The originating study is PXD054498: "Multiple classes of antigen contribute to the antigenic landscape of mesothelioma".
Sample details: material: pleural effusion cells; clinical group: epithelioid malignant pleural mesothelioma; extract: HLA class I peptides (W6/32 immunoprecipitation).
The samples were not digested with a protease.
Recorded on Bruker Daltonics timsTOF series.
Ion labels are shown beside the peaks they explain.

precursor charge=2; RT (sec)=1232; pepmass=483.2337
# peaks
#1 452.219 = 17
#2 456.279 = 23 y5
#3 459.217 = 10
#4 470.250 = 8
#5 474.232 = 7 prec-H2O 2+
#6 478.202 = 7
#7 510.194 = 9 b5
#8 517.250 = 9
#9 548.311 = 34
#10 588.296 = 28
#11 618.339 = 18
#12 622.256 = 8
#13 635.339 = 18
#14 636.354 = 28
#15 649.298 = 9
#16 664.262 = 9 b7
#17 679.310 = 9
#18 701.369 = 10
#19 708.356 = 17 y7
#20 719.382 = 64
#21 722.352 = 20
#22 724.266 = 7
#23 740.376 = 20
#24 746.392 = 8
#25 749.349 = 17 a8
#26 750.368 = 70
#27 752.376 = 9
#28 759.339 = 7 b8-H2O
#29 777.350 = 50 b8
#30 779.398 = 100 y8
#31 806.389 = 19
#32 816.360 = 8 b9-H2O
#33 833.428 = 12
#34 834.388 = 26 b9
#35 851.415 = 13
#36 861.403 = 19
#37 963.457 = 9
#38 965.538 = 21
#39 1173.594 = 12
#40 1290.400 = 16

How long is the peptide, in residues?
10 amino acid residues.

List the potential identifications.
GEADHPGIGL (near certain)

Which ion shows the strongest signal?
m/z 779.398 is labelled y8, which refers to the last 8 residues (ADHPGIGL), charge 1+.